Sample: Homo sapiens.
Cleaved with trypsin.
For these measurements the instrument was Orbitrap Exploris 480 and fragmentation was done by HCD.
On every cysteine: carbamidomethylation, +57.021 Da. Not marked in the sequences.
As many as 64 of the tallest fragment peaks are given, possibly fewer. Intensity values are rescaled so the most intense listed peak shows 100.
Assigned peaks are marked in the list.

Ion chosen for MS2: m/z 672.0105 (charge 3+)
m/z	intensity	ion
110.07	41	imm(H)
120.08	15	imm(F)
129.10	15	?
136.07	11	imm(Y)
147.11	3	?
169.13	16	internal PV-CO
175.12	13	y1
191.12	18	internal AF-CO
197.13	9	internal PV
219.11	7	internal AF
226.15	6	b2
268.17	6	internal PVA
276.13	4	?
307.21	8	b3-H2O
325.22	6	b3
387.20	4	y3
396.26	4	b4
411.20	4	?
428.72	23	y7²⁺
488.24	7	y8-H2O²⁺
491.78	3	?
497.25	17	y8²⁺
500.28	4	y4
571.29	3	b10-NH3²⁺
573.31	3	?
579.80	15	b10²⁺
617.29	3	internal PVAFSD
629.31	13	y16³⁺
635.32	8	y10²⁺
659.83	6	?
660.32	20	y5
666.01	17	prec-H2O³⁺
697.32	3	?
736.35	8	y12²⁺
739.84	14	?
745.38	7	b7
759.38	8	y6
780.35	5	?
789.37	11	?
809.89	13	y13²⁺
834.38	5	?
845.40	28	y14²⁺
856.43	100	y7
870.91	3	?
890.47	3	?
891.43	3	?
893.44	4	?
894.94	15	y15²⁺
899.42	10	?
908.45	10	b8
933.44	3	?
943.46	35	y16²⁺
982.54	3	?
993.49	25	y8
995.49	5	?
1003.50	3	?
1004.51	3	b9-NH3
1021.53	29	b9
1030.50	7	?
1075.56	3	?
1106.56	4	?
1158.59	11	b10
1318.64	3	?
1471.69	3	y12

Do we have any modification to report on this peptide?
No modification to report.

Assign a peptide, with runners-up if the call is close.
* KPVAFSDYIHPVCLPDR (secure, 99%)